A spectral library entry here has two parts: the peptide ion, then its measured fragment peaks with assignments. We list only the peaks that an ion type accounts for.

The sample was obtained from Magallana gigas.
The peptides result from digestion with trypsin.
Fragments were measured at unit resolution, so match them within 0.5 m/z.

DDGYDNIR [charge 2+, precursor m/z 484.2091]
175.10	52 (y1)
203.05	43 (a2)
231.09	119 (b2)
288.19	101 (y2 or b3)
402.34	84 (y3)
423.20	91 (a4)
433.10	59 (b4-H2O)
434.01	22 (b4-H2O 13C)
451.18	138 (b4)
475.22	999 (precursor-H2O 2+)
517.23	469 (y4)
518.30	66 (y4 13C)
548.15	23 (b5-H2O)
680.31	90 (y5)
681.35	23 (y5 13C)
737.36	361 (y6)
738.35	108 (y6 13C)
Match confidence: 99%